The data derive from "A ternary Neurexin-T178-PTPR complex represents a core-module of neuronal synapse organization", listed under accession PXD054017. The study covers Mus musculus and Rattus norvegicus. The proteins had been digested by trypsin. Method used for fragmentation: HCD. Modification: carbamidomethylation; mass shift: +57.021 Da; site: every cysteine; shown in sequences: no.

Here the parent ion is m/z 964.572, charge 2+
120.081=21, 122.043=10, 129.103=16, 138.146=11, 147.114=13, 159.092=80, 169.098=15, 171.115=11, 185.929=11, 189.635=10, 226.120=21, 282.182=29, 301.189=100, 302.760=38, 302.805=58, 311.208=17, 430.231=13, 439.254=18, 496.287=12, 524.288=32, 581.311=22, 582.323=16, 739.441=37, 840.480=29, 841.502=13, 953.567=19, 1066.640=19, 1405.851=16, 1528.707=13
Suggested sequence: [-17.0265]-QLLWGPALLITPVLEPGK
Est. probability: 0.99
Modifications: cyclisation to pyroglutamate on the N-terminus | Chemical formula: C94H150N20O23 | Calculated monoisotopic mass: 1927.1183 Da | Intensity explained: 64% | Cleavages seen: 9 of 17 | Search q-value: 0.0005
Interpreted peaks: 129.103 = y1-H2O; 147.114 = y1; 159.092 = W immonium; 169.098 = int(PA); 226.120 = int(GPA); 282.182 = int(PAL); 301.189 = y3; 430.231 = y4; 439.254 = int(PVLE); 524.288 = b4; 581.311 = b5; 739.441 = y7; 840.480 = y8; 953.567 = y9; 1066.640 = y10